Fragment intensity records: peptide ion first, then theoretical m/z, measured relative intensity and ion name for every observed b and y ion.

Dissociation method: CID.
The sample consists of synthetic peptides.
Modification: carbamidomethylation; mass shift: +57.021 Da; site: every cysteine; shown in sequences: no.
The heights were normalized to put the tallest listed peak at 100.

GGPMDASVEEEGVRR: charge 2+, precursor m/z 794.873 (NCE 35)
331.220[2] [y2], 343.143[1] [b4], 430.288[1] [y3], 437.723[1] [y7 2+], 458.170[2] [b5], 487.257[8] [y8 2+],
487.310[8] [y4], 529.208[1] [b6], 530.773[3] [y9 2+], 566.291[100] [y10 2+], 616.240[7] [b7], 616.353[7] [y5],
623.805[4] [y11 2+], 689.325[1] [y12 2+], 707.817[1] [b14 2+], 715.308[1] [b8], 737.851[8] [y13 2+], 745.395[7] [y6],
766.362[1] [y14 2+], 844.351[1] [b9], 874.438[2] [y7], 973.393[2] [b10], 973.506[2] [y8], 1060.538[2] [y9],
1102.436[1] [b11], 1131.575[1] [y10], 1159.457[1] [b12], 1246.602[1] [y11], 1258.526[1] [b13], 1377.643[1] [y12],
1414.627[7] [b14], 1474.695[1] [y13]

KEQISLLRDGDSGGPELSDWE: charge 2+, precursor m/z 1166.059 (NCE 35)
334.140[1] [y2], 386.203[1] [b3], 449.167[1] [y3], 499.287[2] [b4], 536.199[1] [y4], 586.320[1] [b5],
628.336[1] [b11 2+], 649.283[2] [y5], 699.404[2] [b6], 700.362[1] [b13 2+], 760.318[1] [y14 2+], 777.400[2] [b15 2+],
778.325[1] [y6], 812.488[4] [b7], 816.860[1] [y15 2+], 841.921[7] [b16 2+], 873.402[1] [y16 2+], 875.378[9] [y7],
898.463[23] [b17 2+], 932.400[6] [y8], 941.979[11] [b18 2+], 968.589[10] [b8], 973.461[1] [y18 2+], 989.421[3] [y9],
999.492[100] [b19 2+], 1037.490[2] [y19 2+], 1076.453[16] [y10], 1083.616[40] [b9], 1092.532[28] [b20 2+], 1102.011[5] [y20 2+],
1140.637[4] [b10], 1191.480[1] [y11], 1248.501[8] [y12], 1255.664[47] [b11], 1342.696[5] [b12], 1363.528[2] [y13],
1399.718[7] [b13], 1456.739[9] [b14], 1519.630[9] [y14], 1553.792[1] [b15], 1632.714[6] [y15], 1682.834[6] [b16],
1745.798[2] [y16], 1795.918[2] [b17], 1832.830[6] [y17], 1882.950[1] [b18], 1945.914[2] [y18], 1997.977[1] [b19]

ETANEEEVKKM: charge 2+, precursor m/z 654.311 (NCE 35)
231.098[5] [b2], 278.153[72] [y2], 302.135[1] [b3], 317.683[1] [y5 2+], 382.205[3] [y6 2+], 406.248[57] [y3],
416.178[6] [b4], 446.726[4] [y7 2+], 503.747[16] [y8 2+], 505.317[42] [y4], 515.738[14] [b9 2+], 539.266[74] [y9 2+],
545.220[16] [b5], 579.786[100] [b10 2+], 589.790[68] [y10 2+], 634.359[29] [y5], 674.263[5] [b6], 763.402[52] [y6],
803.305[10] [b7], 892.444[25] [y7], 902.374[25] [b8], 1006.487[27] [y8], 1030.469[21] [b9], 1077.525[23] [y9],
1158.564[11] [b10], 1178.572[1] [y10]

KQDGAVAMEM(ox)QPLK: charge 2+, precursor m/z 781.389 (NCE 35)
257.161[3] [b2], 260.197[2] [y2], 357.250[20] [y3], 372.188[17] [b3], 401.200[3] [b8 2+], 429.209[2] [b4],
482.236[12] [y8 2+], 485.308[5] [y4], 500.246[10] [b5], 531.770[3] [y9 2+], 539.239[3] [b10 2+], 567.288[5] [y10 2+],
599.315[36] [b6], 603.268[7] [b11 2+], 632.344[14] [y5], 651.794[7] [b12 2+], 653.312[13] [y12 2+], 670.352[13] [b7],
708.336[25] [b13 2+], 717.342[100] [y13 2+], 761.386[26] [y6], 801.392[17] [b8], 892.427[29] [y7], 930.435[19] [b9],
963.464[52] [y8], 1062.532[23] [y9], 1077.470[5] [b10], 1133.569[10] [y10], 1190.591[37] [y11], 1205.529[13] [b11],
1302.582[5] [b12], 1305.618[25] [y12], 1415.666[12] [b13], 1433.676[13] [y13]

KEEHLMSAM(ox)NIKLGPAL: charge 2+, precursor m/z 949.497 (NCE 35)
300.192[14] [y3], 357.213[17] [y4], 387.187[5] [b3], 413.263[1] [y8 2+], 470.297[23] [y5], 486.781[1] [y9 2+],
522.299[1] [y10 2+], 524.246[21] [b4], 537.241[2] [b9 2+], 594.263[6] [b10 2+], 598.392[74] [y6], 631.336[1] [y12 2+],
637.330[53] [b5], 650.805[16] [b11 2+], 711.476[19] [y7], 714.852[15] [b12 2+], 756.407[26] [y14 2+], 768.371[100] [b6],
771.394[54] [b13 2+], 799.905[73] [b14 2+], 820.929[29] [y15 2+], 825.519[19] [y8], 848.431[10] [b15 2+], 855.403[30] [b7],
883.950[91] [b16 2+], 885.450[66] [y16 2+], 926.440[43] [b8], 972.555[20] [y9], 1043.592[29] [y10], 1073.475[15] [b9],
1130.624[71] [y11], 1187.518[13] [b10], 1261.664[66] [y12], 1300.602[74] [b11], 1374.748[26] [y13], 1428.697[55] [b12],
1511.807[15] [y14], 1541.781[17] [b13], 1598.803[18] [b14], 1640.850[4] [y15], 1695.856[1] [b15], 1769.892[1] [y16]

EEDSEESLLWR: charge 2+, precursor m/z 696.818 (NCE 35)
259.092[5] [b2], 361.198[94] [y2], 374.119[2] [b3], 402.224[1] [y6 2+], 461.151[4] [b4], 466.745[1] [y7 2+],
474.282[100] [y3], 510.261[1] [y8 2+], 567.775[7] [y9 2+], 587.366[28] [y4], 590.194[9] [b5], 632.296[3] [y10 2+],
674.398[68] [y5], 719.237[5] [b6], 803.441[60] [y6], 806.269[5] [b7], 919.353[13] [b8], 932.484[21] [y7],
1019.516[10] [y8], 1032.437[18] [b9], 1134.543[19] [y9], 1218.516[11] [b10], 1263.585[1] [y10]

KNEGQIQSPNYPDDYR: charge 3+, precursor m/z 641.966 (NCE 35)
215.108[1] [b4 2+], 227.108[1] [y3 2+], 243.145[1] [b2], 279.138[1] [b5 2+], 333.148[18] [y5 2+], 335.680[3] [b6 2+],
338.182[26] [y2], 372.188[2] [b3], 399.709[4] [b7 2+], 414.680[7] [y6 2+], 429.209[3] [b4], 443.225[11] [b8 2+],
453.209[5] [y3], 471.701[2] [y7 2+], 491.751[2] [b9 2+], 520.228[62] [y8 2+], 548.773[5] [b10 2+], 557.268[28] [b5],
563.744[45] [y9 2+], 568.236[9] [y4], 627.773[16] [y10 2+], 630.304[92] [b11 2+], 665.289[100] [y5], 670.352[26] [b6],
684.315[20] [y11 2+], 736.344[3] [b13 2+], 776.855[4] [y13 2+], 793.858[26] [b14 2+], 798.410[29] [b7], 828.352[14] [y6],
841.376[4] [y14 2+], 875.389[2] [b15 2+], 885.442[40] [b8], 898.398[3] [y15 2+], 942.395[6] [y7], 982.495[1] [b9],
1039.448[26] [y8], 1096.538[4] [b10], 1126.480[18] [y9], 1254.539[1] [y10], 1259.601[7] [b11]

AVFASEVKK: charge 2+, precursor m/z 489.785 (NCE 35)
147.113[1] [y1], 171.113[9] [b2], 275.208[2] [y2], 295.679[1] [y5 2+], 318.181[9] [b3], 331.198[1] [y6 2+],
374.276[4] [y3], 389.218[3] [b4], 404.732[100] [y7 2+], 416.732[1] [b8 2+], 454.266[11] [y8 2+], 476.250[1] [b5],
503.319[3] [y4], 590.351[22] [y5], 605.293[2] [b6], 661.388[24] [y6], 704.361[4] [b7], 808.456[60] [y7],
832.456[1] [b8], 907.525[1] [y8]

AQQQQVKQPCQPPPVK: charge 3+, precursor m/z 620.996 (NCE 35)
200.103[6] [b2], 220.647[1] [y4 2+], 246.181[1] [y2], 269.173[1] [y5 2+], 328.162[5] [b3], 333.203[1] [y6 2+],
343.234[1] [y3], 406.225[2] [b7 2+], 413.218[1] [y7 2+], 440.287[4] [y4], 456.220[5] [b4], 461.744[40] [y8 2+],
470.254[10] [b8 2+], 525.774[4] [y9 2+], 537.340[29] [y5], 584.279[8] [b5], 589.821[63] [y10 2+], 598.796[6] [b10 2+],
639.355[17] [y11 2+], 662.825[14] [b11 2+], 665.398[7] [y6], 683.347[13] [b6], 703.385[21] [y12 2+], 711.351[2] [b12 2+],
759.878[9] [b13 2+], 767.414[20] [y13 2+], 808.404[1] [b14 2+], 811.442[7] [b7], 825.429[4] [y7], 831.443[100] [y14 2+],
857.938[8] [b15 2+], 895.473[1] [y15 2+], 922.482[32] [y8], 939.501[17] [b8], 1036.553[1] [b9], 1050.540[2] [y9],
1178.635[1] [y10], 1196.584[2] [b10], 1277.703[1] [y11], 1324.643[1] [b11]

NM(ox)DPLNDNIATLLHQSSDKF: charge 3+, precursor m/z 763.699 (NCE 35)
262.086[5] [b2], 294.181[2] [y2], 356.169[1] [y6 2+], 377.113[6] [b3], 409.208[1] [y3], 474.165[1] [b4],
481.241[1] [y8 2+], 496.240[1] [y4], 537.783[1] [y9 2+], 583.272[3] [y5], 587.249[1] [b5], 588.306[3] [y10 2+],
623.825[5] [y11 2+], 680.367[3] [y12 2+], 701.292[1] [b6], 711.331[3] [y6], 737.388[5] [y13 2+], 789.883[1] [b14 2+],
794.902[6] [y14 2+], 816.319[1] [b7], 848.390[3] [y7], 851.923[14] [y15 2+], 853.912[2] [b15 2+], 897.428[1] [b16 2+],
908.465[7] [y16 2+], 930.362[1] [b8], 956.992[100] [y17 2+], 961.474[2] [y8], 998.457[5] [b18 2+], 1014.505[79] [y18 2+],
1043.446[1] [b9], 1062.505[2] [b19 2+], 1074.558[1] [y9], 1114.483[1] [b10], 1175.605[1] [y10], 1215.531[1] [b11],
1246.643[2] [y11], 1328.615[1] [b12], 1359.727[1] [y12], 1441.699[1] [b13], 1473.770[1] [y13], 1578.758[1] [b14],
1588.797[1] [y14], 1702.839[1] [y15]

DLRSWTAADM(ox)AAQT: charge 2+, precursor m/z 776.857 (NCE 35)
229.118[1] [b2], 248.124[3] [y2], 319.161[2] [y3], 385.219[8] [b3], 390.198[2] [y4], 451.230[1] [b8 2+],
472.251[4] [b4], 537.234[4] [y5], 582.261[4] [b10 2+], 617.780[14] [b11 2+], 652.261[19] [y6], 653.298[38] [b12 2+],
658.331[27] [b5], 662.801[8] [y12 2+], 717.328[100] [b13 2+], 719.343[14] [y13 2+], 723.298[17] [y7], 759.378[83] [b6],
794.335[9] [y8], 830.416[23] [b7], 895.383[12] [y9], 901.453[32] [b8], 1016.480[11] [b9], 1081.462[3] [y10],
1163.515[13] [b10], 1168.494[8] [y11], 1234.552[13] [b11], 1305.589[34] [b12], 1324.595[1] [y12], 1433.648[1] [b13],
1437.679[1] [y13]

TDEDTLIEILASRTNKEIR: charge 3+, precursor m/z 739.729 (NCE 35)
209.126[1] [y3 2+], 217.082[3] [b2], 273.174[1] [y4 2+], 288.203[7] [y2], 330.195[1] [y5 2+], 346.124[3] [b3],
417.246[1] [y3], 458.770[2] [y7 2+], 461.151[4] [b4], 502.286[4] [y8 2+], 537.804[11] [y9 2+], 545.341[1] [y4],
562.199[3] [b5], 594.346[10] [y10 2+], 650.888[12] [y11 2+], 659.383[1] [y5], 675.283[6] [b6], 715.410[22] [y12 2+],
729.378[1] [b13 2+], 760.431[1] [y6], 771.952[62] [y13 2+], 779.902[1] [b14 2+], 788.367[2] [b7], 828.494[39] [y14 2+],
879.018[36] [y15 2+], 900.971[1] [b16 2+], 916.532[1] [y7], 917.410[1] [b8], 936.531[50] [y16 2+], 965.492[22] [b17 2+],
1001.052[100] [y17 2+], 1022.034[1] [b18 2+], 1030.494[1] [b9], 1058.566[16] [y18 2+], 1074.601[1] [y9], 1143.578[1] [b10],
1214.615[1] [b11], 1301.647[1] [b12], 1457.748[1] [b13], 1558.796[1] [b14], 1655.980[1] [y14]

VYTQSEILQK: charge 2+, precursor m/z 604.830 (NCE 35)
263.139[24] [b2], 275.171[9] [y2], 359.211[3] [y6 2+], 364.187[10] [b3], 388.255[20] [y3], 423.240[1] [y7 2+],
473.764[28] [y8 2+], 492.245[11] [b4], 501.340[16] [y4], 555.295[21] [y9 2+], 579.277[3] [b5], 630.382[12] [y5],
708.320[6] [b6], 717.414[43] [y6], 821.404[11] [b7], 845.473[23] [y7], 934.488[13] [b8], 946.520[100] [y8],
1062.547[20] [b9], 1109.584[3] [y9]